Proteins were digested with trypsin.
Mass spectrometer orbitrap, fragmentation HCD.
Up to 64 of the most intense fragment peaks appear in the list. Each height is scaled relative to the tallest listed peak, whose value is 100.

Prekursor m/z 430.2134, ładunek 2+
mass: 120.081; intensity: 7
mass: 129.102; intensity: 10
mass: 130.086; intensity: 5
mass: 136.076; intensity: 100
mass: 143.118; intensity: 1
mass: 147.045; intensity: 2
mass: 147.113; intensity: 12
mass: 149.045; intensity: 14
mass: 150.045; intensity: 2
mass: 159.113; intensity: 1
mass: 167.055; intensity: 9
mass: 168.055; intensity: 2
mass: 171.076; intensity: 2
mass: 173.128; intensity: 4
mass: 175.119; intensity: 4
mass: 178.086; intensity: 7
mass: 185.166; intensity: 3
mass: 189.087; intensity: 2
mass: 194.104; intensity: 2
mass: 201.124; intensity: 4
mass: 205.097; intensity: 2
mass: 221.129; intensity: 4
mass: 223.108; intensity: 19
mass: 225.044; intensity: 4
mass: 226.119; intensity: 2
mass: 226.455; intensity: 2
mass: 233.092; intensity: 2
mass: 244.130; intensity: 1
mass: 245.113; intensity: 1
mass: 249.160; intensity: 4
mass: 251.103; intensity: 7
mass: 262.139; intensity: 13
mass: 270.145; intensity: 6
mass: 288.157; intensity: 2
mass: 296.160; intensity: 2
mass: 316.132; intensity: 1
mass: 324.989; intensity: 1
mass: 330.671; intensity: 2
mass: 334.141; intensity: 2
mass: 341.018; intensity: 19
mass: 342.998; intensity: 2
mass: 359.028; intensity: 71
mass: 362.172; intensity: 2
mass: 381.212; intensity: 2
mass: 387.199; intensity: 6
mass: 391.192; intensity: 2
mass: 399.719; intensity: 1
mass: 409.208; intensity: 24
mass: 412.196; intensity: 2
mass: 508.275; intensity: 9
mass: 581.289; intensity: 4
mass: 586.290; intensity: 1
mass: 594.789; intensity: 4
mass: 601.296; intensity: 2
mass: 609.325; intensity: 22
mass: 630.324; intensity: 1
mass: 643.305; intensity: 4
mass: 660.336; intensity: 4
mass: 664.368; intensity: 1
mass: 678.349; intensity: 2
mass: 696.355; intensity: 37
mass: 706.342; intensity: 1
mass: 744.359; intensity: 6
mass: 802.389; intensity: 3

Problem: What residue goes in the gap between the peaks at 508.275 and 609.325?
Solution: Peak-to-peak difference 101.050; matches threonine (T), residue mass 101.048.

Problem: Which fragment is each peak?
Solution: 147.113 -> y1 +K | 262.139 -> y2 +D | 409.208 -> y3 +F | 508.275 -> y4 +V | 609.325 -> y5 +T | 696.355 -> y6 +S | 251.103 -> b2 +YS | 129.102 -> y1-H2O | 130.086 -> y1-NH3 | 244.130 -> y2-H2O | 245.113 -> y2-NH3 | 296.160 -> y5-H2O²⁺ | 678.349 -> y6-H2O | 233.092 -> b2-H2O | 334.141 -> b3-H2O | 223.108 -> a2 | 171.076 -> int. ST-H2O | 173.128 -> int. TV-CO | 189.087 -> int. ST | 201.124 -> int. TV | 270.145 -> int. STV-H2O | 288.157 -> int. STV | 362.172 -> int. VFD | 120.081 -> immonium F | 136.076 -> immonium Y

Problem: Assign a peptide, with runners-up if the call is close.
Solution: YSTVFDK
How sure: 99%
Could also be: n/a

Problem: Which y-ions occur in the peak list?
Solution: y1, y2, y3, y4, y5 and y6.